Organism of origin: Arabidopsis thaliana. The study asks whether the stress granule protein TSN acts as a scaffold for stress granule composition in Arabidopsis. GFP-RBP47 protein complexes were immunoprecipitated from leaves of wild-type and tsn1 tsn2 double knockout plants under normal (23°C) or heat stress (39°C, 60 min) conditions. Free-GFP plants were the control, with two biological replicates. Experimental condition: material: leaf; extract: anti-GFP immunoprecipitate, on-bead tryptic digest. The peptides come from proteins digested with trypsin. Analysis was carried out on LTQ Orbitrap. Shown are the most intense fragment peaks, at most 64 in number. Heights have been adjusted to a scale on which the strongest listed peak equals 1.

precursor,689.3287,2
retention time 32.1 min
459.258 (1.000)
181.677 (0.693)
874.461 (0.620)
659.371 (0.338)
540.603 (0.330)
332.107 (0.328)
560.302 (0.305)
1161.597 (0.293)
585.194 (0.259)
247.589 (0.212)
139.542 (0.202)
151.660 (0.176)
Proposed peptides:
1. SEDTASQVTPSQK	very strong
Mods: none | Precursor error: +0.6 ppm | Explained intensity: 54% | Bond coverage: 5 of 12 | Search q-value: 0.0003 | Residues whose order the peaks leave open: S1-D3, T4-A5, S6-Q7, P10-K13
Peak labels: b3 332.107, y4 459.258, y5 560.302, y6 659.371, y8 874.461